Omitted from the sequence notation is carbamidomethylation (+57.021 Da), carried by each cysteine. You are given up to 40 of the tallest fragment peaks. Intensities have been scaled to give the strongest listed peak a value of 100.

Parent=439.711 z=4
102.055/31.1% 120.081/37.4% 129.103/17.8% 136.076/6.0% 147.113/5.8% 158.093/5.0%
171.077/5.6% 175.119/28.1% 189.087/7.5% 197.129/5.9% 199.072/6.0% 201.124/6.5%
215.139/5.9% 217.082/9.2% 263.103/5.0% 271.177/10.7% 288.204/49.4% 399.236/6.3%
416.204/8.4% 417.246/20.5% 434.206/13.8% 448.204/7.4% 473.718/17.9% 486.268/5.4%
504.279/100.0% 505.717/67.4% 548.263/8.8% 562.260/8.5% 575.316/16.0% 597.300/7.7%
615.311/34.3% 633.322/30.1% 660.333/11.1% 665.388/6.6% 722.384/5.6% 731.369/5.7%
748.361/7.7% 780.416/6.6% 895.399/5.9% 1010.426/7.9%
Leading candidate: M[+15.9949]DKKN[+0.9840]GGFDLESEIR - 99%
Share of listed intensity explained: 74%
Bonds covered: 7 of 14
Measured neutral mass: 1754.815 Da
Residues the ladder does not order: M1-F8
Ion assignments:
y1	175.119
y2	288.204
y3	417.246
y4	504.279
y5	633.322
b8	895.399
b8++	448.204
b9	1010.426
b9++	505.717
b10++	562.260
y1-NH3	158.093
y2-NH3	271.177
y3-H2O	399.236
y4-H2O	486.268
y5-H2O	615.311
b2-CH4SO	199.072
internal-ES-CO	189.087
internal-ES	217.082
internal-FD	263.103
imm E	102.055
imm F	120.081

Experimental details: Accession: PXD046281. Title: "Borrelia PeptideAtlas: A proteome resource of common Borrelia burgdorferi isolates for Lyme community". This sample is of Borreliella burgdorferi origin. Recorded for this sample: run type: fraction series; strain: B31-5A4; extract: total proteome, high pH reversed-phase fractionation; fraction: fraction 8.